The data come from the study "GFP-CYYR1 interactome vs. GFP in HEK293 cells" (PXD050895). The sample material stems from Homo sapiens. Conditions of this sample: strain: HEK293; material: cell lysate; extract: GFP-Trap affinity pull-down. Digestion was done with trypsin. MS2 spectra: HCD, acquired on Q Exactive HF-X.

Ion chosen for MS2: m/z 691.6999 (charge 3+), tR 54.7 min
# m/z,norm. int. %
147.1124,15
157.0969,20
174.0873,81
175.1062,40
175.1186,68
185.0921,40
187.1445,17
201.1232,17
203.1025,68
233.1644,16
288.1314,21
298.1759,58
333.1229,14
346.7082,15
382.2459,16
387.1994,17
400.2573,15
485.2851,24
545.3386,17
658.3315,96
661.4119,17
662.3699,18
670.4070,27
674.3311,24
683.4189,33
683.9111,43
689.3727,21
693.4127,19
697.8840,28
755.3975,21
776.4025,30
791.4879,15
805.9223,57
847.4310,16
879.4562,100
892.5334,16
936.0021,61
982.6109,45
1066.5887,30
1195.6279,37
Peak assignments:
a2	175.1062
y1	175.1186
b2-H2O	185.0921
internal TV	201.1232
b2	203.1025
b3-H2O	298.1759
y5++	346.7082
y4	545.3386
y11++	662.3699
y12-NH3++	689.3727
y12++	697.8840
y13++	755.3975
y14++	805.9223
y15++	879.4562
y7	892.5334
y16++	936.0021
y9	1066.5887
y10	1195.6279
Proposed peptide: TTIFTDAKESSTVFELKR
Match probability: 99%
Modifications: none; Elemental formula: C92H149N23O31; Monoisotopic mass: 2072.0790 Da; Mass error: -0.5 ppm; Cleavages seen: 12 of 17; Protein match: Elongin-B (ELOB, Q15370); Location: 12-29; Species: Homo sapiens